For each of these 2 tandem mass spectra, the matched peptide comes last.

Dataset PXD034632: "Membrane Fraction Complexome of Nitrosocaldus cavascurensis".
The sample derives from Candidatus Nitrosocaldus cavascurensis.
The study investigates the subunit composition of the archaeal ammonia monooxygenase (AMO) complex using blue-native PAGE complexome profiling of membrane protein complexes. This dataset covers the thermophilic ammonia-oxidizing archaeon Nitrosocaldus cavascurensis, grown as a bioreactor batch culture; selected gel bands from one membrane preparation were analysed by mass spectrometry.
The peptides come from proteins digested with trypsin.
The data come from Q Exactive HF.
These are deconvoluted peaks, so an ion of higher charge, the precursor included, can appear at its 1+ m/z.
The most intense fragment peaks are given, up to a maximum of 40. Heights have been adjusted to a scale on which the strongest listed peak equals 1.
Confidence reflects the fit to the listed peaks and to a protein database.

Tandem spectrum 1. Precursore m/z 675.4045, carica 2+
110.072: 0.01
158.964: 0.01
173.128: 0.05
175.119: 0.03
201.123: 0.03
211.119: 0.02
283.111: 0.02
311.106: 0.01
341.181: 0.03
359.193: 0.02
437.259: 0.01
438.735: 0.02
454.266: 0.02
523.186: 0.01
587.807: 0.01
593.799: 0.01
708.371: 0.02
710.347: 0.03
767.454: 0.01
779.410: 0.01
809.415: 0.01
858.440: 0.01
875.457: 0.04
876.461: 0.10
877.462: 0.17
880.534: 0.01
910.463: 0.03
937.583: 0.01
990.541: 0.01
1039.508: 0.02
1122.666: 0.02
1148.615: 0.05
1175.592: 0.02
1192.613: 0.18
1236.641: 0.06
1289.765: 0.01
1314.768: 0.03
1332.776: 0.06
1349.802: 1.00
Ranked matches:
#1 ARLEILQIHTR	0.90
Precursor mass error: +0.4 ppm | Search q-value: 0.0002 | Source protein: Cell division cycle protein 48 homolog AF_1297 (NCAV_1715, A0A2K5ATA1) | Protein positions: 350-360 | Organism: Candidatus Nitrosocaldus
Peak assignments:
- y1+, 175.12
- y6+, 767.45
- y7+, 880.53
- y9+, 1122.67
- b8+, 937.58
- b2-NH3+, 211.12
- precursor+, 1349.80
- imm. H, 110.07

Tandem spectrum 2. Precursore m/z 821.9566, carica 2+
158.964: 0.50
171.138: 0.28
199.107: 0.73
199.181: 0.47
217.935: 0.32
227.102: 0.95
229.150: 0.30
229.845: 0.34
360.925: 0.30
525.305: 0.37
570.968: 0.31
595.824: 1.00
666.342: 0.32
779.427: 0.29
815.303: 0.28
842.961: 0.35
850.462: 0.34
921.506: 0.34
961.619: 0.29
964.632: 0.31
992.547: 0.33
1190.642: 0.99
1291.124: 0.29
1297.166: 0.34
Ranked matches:
#1 LIPEPTAAALAYGLDK	0.90
Precursor mass error: +0.5 ppm | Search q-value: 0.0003 | Source protein: Chaperone protein DnaK (dnaK, A0A2K5ANM8) | Protein positions: 148-163 | Organism: Candidatus Nitrosocaldus
Peak assignments:
- y6+, 666.34
- y7+, 779.43
- y8+, 850.46
- y9+, 921.51
- y10+, 992.55
- y12+, 1190.64
- y12++, 595.82
- a2+, 199.18
- internal PTAAAL, 525.31